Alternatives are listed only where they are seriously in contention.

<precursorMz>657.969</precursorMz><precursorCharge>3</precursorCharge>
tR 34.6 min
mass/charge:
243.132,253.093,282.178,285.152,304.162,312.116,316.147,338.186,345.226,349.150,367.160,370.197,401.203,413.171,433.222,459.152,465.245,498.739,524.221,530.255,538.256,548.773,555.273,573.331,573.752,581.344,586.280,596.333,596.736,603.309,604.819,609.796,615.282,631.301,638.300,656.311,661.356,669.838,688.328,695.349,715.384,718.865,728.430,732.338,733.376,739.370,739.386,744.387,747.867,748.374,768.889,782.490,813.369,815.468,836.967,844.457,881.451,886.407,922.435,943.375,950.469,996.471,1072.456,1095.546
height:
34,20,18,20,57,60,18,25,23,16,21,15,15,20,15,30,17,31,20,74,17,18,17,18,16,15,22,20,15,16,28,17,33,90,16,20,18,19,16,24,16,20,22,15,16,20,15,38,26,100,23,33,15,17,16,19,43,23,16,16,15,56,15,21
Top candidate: EAEM[Oxidation]GTELVDHLTPEER
Conf.: 0.99
Theoretical neutral mass: 1970.8891 Da
Intensity explained: 48%
Cleavages seen: 10 of 16
Observed mass: 1970.885 Da
Peak assignments:
ion	m/z
y13++	748.37
y5+	631.30
y4+	530.26
b3-H2O+	312.12
y2+	304.16
y8+	996.47
y7+	881.45
y6+	744.39
internal EL	243.13
y8++	498.74
b4-H2O+	459.15
y10++	604.82
y15++	886.41
y9+	1095.55
internal DH	253.09
y13-H2O++	739.37
internal LVDH	465.25
y14-NH3++	813.37
internal GTEL	401.20

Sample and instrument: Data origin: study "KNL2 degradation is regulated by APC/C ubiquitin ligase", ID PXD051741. The sample was obtained from Arabidopsis thaliana. The sample: extract: IgG bead affinity purification, in-gel tryptic digest. Protease: trypsin. Which instrument? maXis.